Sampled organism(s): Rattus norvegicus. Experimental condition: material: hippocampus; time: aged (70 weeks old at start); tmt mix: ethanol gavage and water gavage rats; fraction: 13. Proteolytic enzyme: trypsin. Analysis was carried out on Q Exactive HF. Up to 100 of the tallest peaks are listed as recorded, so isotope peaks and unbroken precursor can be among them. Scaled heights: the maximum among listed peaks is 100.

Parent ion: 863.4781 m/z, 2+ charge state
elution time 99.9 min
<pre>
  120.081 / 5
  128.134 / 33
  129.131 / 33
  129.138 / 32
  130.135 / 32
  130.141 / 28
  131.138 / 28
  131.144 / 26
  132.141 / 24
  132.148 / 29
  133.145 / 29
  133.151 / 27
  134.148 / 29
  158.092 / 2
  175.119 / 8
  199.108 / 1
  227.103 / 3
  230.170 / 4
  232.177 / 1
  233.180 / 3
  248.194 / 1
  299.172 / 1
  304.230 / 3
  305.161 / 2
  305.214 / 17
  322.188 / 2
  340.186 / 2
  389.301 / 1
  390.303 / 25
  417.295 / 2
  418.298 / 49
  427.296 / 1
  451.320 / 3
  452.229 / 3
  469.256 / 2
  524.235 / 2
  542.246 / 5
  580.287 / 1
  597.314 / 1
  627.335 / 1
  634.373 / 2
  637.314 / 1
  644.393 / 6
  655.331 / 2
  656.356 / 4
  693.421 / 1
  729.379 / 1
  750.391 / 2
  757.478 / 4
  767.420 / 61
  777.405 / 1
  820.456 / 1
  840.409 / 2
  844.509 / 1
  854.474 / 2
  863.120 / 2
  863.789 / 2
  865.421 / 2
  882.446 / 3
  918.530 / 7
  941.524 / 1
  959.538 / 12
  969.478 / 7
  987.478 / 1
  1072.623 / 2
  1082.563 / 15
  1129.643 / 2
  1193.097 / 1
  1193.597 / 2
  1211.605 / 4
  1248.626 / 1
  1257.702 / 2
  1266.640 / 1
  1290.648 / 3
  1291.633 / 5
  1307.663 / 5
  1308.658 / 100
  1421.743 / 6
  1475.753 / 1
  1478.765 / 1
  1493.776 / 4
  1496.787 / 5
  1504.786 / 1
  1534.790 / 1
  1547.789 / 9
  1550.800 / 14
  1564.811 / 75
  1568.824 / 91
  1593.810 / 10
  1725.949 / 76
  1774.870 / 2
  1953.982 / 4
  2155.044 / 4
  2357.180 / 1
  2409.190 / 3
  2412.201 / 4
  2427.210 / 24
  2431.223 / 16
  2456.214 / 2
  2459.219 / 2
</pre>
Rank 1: (tmtpro)-LPELSDLGQFFR
Reliability: very strong, 99%
Mods: a TMTpro tag on the N-terminus | Molecular formula: C74[13C]7H125N17[15N]2O22 | Backbone bonds with an ion: 11 of 11 | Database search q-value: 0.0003 | From protein: Long-chain-fatty-acid--CoA ligase 6 (Acsl6, P33124) | Location: 12-23 | Organism: Rattus norvegicus | Neutral mass: 1724.942 Da | Order not fixed by the main ion series: none
Annotation: 1308.658 y11; 1725.949 precursor; 767.420 y6; 418.298 b1; 128.134 tag reporter; 129.131 tag reporter; 130.135 tag reporter; 129.138 tag reporter; 133.145 tag reporter; 134.148 tag reporter; 132.148 tag reporter; 131.138 tag reporter; 130.141 tag reporter; 133.151 tag reporter; 131.144 tag reporter; 390.303 a1; 132.141 tag reporter; 305.214 whole tag; 1082.563 y9; 959.538 b6; 175.119 y1; 969.478 y8; 644.393 b3; 1291.633 y11-NH3; 120.081 F immonium; 542.246 int(PELSD); 1211.605 y10; 757.478 b4; 882.446 y7; 227.103 int(PE); 1290.648 y11-H2O; 452.229 y3-NH3; 1257.702 b9; 1129.643 b8; 305.161 y2-NH3; 655.331 int(PELSDL); 1072.623 b7; 469.256 y3; 750.391 y6-NH3; 340.186 int(PEL); 865.421 y7-NH3; 322.188 y2; 854.474 precursor-H2O++; 1193.597 y10-H2O; 158.092 y1-NH3; 597.314 y4; 637.314 y5-NH3; 844.509 b5; 299.172 int(LGQ); 199.108 int(PE-CO); 941.524 b6-H2O; 580.287 y4-NH3